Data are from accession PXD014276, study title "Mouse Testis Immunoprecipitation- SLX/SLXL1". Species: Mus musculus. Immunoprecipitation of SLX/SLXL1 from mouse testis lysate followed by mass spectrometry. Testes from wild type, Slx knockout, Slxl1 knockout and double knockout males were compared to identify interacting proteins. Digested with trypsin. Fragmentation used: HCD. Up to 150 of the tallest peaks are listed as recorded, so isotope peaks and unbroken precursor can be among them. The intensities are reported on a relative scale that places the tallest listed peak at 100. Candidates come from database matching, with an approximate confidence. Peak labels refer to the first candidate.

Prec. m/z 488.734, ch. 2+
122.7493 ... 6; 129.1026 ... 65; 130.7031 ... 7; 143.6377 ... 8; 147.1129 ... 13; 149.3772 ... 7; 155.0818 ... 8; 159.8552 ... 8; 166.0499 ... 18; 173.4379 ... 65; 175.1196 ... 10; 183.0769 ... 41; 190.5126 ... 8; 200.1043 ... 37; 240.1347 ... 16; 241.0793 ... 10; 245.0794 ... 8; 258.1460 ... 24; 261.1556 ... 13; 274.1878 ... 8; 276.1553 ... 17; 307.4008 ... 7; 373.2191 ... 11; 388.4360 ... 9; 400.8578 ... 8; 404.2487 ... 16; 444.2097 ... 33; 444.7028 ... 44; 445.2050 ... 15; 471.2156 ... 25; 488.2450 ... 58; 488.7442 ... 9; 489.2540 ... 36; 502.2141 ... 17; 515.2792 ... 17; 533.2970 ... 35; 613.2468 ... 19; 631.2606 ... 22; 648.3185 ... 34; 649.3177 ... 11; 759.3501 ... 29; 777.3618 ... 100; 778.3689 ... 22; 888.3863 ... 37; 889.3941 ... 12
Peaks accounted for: y1 +K = 147.1129, y2 +E = 276.1553, y3 +K = 404.2487, y4 +E = 533.2970, y5 +D = 648.3185, y6 +E = 777.3618, b2 +AQ = 200.1043, y1-H2O = 129.1026, y2-H2O = 258.1460, y4-H2O = 515.2792, y6-H2O = 759.3501, y7-NH3 = 888.3863, y7-H2O²⁺ = 444.2097, y7-NH3²⁺ = 444.7028, b2-NH3 = 183.0769, internal EDEK = 502.2141, y7-NH3²⁺ M+1 = 445.2050, y5 M+1 = 649.3177, y6 M+1 = 778.3689, y7-NH3 M+1 = 889.3941
What it could be: {"AQEDEKEK": "99%"}
Modified residues: none
Molecular formula: C39H65N11O18
Theoretical neutral mass: 975.4509 Da
Share of listed intensity explained: 61%
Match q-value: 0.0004
From protein: Serine/threonine-protein kinase Nek1 (Nek1, P51954)
Location: 674-681
Species: Mus musculus